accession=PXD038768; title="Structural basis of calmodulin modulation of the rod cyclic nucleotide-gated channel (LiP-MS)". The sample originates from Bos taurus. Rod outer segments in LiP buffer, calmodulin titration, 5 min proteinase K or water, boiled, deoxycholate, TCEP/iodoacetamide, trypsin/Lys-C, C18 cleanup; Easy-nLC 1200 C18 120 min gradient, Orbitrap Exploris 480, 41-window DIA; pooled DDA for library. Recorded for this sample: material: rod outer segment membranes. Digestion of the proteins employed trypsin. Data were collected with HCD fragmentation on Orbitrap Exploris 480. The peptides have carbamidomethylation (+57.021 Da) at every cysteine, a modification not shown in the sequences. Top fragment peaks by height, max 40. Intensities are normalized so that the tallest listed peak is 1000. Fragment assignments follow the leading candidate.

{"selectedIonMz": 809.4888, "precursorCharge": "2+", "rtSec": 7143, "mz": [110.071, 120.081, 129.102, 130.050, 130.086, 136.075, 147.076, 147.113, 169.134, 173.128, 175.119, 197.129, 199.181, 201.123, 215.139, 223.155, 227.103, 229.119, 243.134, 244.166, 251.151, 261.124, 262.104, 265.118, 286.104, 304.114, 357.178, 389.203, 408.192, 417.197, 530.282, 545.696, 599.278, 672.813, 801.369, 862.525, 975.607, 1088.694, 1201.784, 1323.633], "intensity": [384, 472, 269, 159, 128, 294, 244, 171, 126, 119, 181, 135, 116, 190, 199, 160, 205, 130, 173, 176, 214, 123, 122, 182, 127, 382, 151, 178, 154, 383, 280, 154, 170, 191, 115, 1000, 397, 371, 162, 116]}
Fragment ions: Imm-H 110.071, y1 175.119, int. DI-CO 201.123, int. HI-CO 223.155, int. DI 229.119, int. HI 251.151, b3-H2O 286.104, b3 304.114, a4 389.203, b4 417.197, b5 530.282, y7 862.525, y8 975.607, y9 1088.694, y10 1201.784
Best match: TSDIIILPHIILNR (90%)
Modified residues: none | Chemical formula: C74H128N20O20 | Calculated monoisotopic mass: 1616.9614 Da | Precursor error: +1.0 ppm | Intensity explained: 50% | Backbone bonds with an ion: 6 of 13 | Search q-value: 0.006 | Taxon: Bos taurus | Precursor neutral mass: 1616.963 Da | Order not fixed by the main ion series: T1-D3, P8-N13